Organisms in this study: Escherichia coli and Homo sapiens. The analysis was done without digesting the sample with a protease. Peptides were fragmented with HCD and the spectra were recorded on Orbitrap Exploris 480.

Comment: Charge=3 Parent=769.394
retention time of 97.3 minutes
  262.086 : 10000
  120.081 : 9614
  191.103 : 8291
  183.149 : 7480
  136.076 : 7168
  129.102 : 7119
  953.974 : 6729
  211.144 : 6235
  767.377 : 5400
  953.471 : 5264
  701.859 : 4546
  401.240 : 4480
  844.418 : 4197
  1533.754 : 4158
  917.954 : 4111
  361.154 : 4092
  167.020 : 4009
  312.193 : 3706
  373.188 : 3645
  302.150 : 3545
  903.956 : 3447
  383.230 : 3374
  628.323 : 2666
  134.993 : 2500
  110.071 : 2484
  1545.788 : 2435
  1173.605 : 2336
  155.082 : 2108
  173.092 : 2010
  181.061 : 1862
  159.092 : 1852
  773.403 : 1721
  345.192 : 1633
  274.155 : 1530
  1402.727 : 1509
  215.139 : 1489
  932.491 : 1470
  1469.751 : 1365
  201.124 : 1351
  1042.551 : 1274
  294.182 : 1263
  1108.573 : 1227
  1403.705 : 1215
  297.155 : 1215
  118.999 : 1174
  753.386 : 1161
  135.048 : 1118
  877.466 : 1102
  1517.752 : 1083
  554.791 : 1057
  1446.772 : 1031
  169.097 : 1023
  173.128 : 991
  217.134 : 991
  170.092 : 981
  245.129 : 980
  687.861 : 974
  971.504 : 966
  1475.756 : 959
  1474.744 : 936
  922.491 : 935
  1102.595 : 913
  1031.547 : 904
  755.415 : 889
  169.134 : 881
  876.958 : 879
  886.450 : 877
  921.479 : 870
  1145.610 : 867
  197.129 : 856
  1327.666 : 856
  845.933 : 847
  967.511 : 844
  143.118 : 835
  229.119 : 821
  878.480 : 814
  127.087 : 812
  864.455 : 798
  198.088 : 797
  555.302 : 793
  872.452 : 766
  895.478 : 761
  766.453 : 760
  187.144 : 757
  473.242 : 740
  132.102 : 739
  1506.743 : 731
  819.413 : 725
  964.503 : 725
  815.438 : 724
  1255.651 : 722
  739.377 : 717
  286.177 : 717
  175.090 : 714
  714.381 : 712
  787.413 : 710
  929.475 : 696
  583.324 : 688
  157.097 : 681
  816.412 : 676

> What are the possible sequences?
NM[Oxidation]VPFPRLHFFMPGFAPLTA
Estimated confidence: secure, 99%

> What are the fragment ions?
{"110.071": "immonium H", "120.081": "immonium F", "127.087": "int(PG-28)", "155.082": "int(PG)", "169.097": "int(AP)", "169.134": "int(VP-28)", "173.092": "y2-18", "183.149": "int(PL-28)", "187.144": "int(LT-28)", "191.103": "y2", "197.129": "int(VP)", "198.088": "b2-64", "211.144": "int(PL)", "215.139": "int(LT)", "217.134": "int(PF-28)", "245.129": "int(PF)", "262.086": "b2", "286.177": "y3-18", "294.182": "int(PLT-18)", "297.155": "b3-64", "302.150": "int(PGF)", "312.193": "int(PLT)", "361.154": "b3", "373.188": "int(PGFA)", "383.230": "y4-18", "401.240": "y4", "554.791": "b9^2", "583.324": "int(PGFAPL)", "628.323": "b10^2", "701.859": "b11^2", "755.415": "y8-18", "767.377": "b12^2", "844.418": "b14^2", "886.450": "y9-18", "917.954": "b15^2", "953.471": "b16^2", "953.974": "b16^2 M+1", "964.503": "y17-18^2", "1108.573": "b9", "1255.651": "b10", "1469.751": "b12-64", "1533.754": "b12"}

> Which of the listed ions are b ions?
b2, b3, b9, b10, b11, b12, b14, b15 and b16.